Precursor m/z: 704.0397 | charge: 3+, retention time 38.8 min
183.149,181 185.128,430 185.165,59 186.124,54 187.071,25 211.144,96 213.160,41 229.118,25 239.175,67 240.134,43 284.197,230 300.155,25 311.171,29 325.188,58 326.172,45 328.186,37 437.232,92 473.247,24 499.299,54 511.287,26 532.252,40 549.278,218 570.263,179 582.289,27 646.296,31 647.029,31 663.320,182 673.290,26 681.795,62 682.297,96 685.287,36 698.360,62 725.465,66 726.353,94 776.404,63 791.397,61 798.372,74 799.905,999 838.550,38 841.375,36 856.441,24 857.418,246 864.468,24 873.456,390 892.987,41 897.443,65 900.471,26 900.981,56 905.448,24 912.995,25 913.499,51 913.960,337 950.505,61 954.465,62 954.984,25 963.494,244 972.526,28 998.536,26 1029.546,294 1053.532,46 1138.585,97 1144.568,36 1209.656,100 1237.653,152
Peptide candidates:
* ALVIDPNRSN[+0.9840]GVPLNPYNR: 95%
Modified residues: deamidation on N10
Chemical formula: C92H148N28O29
Monoisotopic mass: 2109.0967 Da
Intensity explained: 78%
Bond coverage: 11 of 18
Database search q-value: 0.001
From protein: NADH-ubiquinone oxidoreductase-like protein (CTHT_0063510, G0SEF0)
Position in protein: 34-52
Taxon: Chaetomium thermophilum
Measured neutral mass: 2109.097 Da
Peak identities: 799.905 -> y14++, 185.128 -> b2, 873.456 -> y7, 913.960 -> y16++, 1029.546 -> y9, 857.418 -> y15++, 963.494 -> y17++, 284.197 -> b3, 549.278 -> y4, 663.320 -> y5, 183.149 -> internal-PL-CO, 570.263 -> internal-PNRSN[+0.9840], 1237.653 -> b12, 1209.656 -> a12, 1138.585 -> b11, 211.144 -> internal-PL, 437.232 -> y7++, 776.404 -> y6, 698.360 -> precursor-NH3+++, 791.397 -> y14-NH3++, 185.165 -> internal-LV-CO, 325.188 -> internal-PLN, 326.172 -> internal-IDP, 213.160 -> internal-LV, 532.252 -> y4-NH3, 328.186 -> internal-VID, 1144.568 -> y10, 646.296 -> y5-NH3, 972.526 -> y8, 954.984 -> y17-NH3++, 229.118 -> internal-ID, 905.448 -> y16-NH3++

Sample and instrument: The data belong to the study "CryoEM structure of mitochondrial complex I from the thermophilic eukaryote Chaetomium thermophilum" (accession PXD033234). organism=Thermochaetoides thermophila. Sample conditions: material: purified mitochondrial complex I. Proteins were digested with trypsin. Acquired on Orbitrap Fusion Lumos with HCD.